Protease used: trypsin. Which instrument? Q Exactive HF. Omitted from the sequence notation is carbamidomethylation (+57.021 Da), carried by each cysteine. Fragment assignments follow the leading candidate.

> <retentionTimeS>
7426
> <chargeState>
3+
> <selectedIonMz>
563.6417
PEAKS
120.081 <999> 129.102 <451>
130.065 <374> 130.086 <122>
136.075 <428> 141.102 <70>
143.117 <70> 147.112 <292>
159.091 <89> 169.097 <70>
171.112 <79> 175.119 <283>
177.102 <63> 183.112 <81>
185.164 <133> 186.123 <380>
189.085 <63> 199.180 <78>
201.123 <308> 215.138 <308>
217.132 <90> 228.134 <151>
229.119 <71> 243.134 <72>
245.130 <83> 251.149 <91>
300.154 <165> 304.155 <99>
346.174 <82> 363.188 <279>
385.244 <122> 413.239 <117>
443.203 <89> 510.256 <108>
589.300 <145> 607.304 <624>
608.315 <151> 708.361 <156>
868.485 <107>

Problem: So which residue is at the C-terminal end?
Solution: Lysine, symbol K.

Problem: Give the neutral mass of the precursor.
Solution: 1687.903 Da, which is the difference m/z − 1.00728 multiplied by 3.

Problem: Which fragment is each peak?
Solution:
147.112: y(1)
363.188: y(3)
510.256: y(4)
607.304: y(5)
304.155: y(5)++
708.361: y(6)
243.134: b(2)
300.154: b(3)
413.239: b(4)
868.485: b(8)
129.102: y(1)-H2O
130.086: y(1)-NH3
589.300: y(5)-H2O
346.174: y(6)-NH3++
215.138: a(2)
385.244: a(4)
143.117: internal GL-CO
171.112: internal GL
201.123: internal LD-CO
217.132: internal PF-CO
228.134: internal LN
229.119: internal LD
245.130: internal PF
120.081: imm. F

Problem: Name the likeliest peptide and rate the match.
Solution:
- LEGLLNLDITPFTDK, probability 99%

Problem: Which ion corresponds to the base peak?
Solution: The peak at m/z 120.081 is assigned to imm. F, which represents the immonium ion of phenylalanine.

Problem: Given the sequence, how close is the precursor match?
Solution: The theoretical m/z is 563.6417, which gives an error of 0.0 ppm.

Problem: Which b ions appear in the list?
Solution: b2, b3, b4 and b8.

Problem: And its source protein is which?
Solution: Glutamine synthetase (LOC100780873, I1MFC4), residues 64 to 78; the same sequence is also encoded elsewhere (other genes: 5).